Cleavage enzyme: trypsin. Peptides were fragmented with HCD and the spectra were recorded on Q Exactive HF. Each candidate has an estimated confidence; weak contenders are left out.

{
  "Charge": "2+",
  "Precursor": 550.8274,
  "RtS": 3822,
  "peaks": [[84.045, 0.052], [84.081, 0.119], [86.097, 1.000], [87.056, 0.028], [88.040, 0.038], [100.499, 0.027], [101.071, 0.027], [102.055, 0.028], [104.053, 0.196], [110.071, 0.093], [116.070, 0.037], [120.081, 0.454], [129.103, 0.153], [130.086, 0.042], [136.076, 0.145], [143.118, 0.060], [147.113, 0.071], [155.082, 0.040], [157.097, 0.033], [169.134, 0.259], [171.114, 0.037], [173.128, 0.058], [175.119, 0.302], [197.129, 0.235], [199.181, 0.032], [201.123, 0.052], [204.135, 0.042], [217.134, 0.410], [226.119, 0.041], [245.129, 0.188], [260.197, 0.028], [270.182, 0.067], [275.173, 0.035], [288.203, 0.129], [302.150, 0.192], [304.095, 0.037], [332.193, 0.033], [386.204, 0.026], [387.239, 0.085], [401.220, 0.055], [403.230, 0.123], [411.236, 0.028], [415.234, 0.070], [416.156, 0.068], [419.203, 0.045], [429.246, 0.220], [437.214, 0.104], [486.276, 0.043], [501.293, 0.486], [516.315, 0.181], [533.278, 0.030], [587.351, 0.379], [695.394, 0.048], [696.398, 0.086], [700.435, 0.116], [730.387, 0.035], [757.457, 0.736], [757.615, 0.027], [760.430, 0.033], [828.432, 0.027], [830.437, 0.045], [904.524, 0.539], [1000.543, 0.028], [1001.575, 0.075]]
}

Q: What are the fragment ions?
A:
- imm(L/I), 86.10
- imm(D), 88.04
- imm(F), 120.08
- internal GL-CO, 143.12
- a2, 169.13
- internal GL, 171.11
- y1, 175.12
- b2, 197.13
- internal PF-CO, 217.13
- internal PF, 245.13
- internal PFG, 302.15
- y3-NH3, 386.20
- b4, 401.22
- y3, 403.23
- internal PFGL, 415.23
- y9++, 501.29
- y4, 516.32
- y5, 587.35
- y6, 700.44
- y7, 757.46
- y8, 904.52
- y9, 1001.58

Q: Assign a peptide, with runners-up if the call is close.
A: VPFGLAIIDR
P(correct): 0.98

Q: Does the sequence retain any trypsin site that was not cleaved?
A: Missed cleavages: none.

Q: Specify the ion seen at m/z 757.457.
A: The m/z 757.457 peak is y7, meaning the last 7 residues (GLAIIDR), charge 1+.

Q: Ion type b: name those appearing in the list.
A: b2 and b4.